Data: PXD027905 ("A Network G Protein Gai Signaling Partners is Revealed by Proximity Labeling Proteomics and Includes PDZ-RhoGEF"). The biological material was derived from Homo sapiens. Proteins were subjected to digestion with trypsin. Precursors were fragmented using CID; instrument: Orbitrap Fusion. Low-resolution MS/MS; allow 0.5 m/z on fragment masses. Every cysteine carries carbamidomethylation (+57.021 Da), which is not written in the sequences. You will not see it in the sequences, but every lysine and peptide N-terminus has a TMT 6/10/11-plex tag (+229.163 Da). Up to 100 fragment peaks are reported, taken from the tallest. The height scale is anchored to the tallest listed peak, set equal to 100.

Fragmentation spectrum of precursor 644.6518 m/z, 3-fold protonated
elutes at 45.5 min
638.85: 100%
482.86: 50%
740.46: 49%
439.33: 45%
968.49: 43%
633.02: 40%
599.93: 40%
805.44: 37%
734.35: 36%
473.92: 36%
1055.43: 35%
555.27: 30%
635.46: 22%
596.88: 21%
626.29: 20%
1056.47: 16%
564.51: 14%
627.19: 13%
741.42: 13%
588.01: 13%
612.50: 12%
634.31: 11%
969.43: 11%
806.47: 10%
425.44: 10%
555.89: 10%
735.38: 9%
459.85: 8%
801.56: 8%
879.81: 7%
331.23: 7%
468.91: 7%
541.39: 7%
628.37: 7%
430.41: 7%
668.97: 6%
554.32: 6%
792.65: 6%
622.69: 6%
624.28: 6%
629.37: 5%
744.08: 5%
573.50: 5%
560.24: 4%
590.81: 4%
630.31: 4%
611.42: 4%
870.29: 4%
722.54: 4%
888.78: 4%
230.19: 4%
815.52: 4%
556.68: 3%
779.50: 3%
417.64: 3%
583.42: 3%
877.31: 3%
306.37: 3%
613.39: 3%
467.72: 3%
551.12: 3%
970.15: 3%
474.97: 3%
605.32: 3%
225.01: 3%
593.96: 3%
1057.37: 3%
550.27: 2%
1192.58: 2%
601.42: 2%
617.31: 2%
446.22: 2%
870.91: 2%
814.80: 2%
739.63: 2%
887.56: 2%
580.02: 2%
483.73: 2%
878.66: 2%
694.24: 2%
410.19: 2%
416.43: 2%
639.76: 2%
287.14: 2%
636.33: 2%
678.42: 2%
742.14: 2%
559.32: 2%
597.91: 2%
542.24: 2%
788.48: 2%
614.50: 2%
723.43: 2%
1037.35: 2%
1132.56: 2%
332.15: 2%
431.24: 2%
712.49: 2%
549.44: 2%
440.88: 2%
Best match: TPPSQHSYASSNAAER
Probability: 99%
Other candidates: n/a
Chemical formula: C78[13C]4H127N24[15N]O29
Protein: Neurogenic locus notch homolog protein 2 (NOTCH2, Q04721)
Residues: 2385-2400
Species: Homo sapiens
Marked peaks:
prec-H2O 3+ 638.85
b7 2+ 482.86
b5 740.46
b6 2+ 439.33
y9 968.49
b9 2+ 599.93
y8 805.44
y7 734.35
y10 1055.43
b8-H2O 2+ 555.27
y11 2+ 596.88
y10 iso1 1056.47
b8 2+ 564.51
b5 iso1 741.42
y11-H2O 2+ 588.01
b4 612.50
b10-H2O 2+ 634.31
y9 iso1 969.43
y8 iso1 806.47
y7 iso1 735.38
y15 2+ 801.56
b1 331.23
y5 560.24
b13 2+ 779.50
b4 iso1 613.39
y11 1192.58
y4 446.22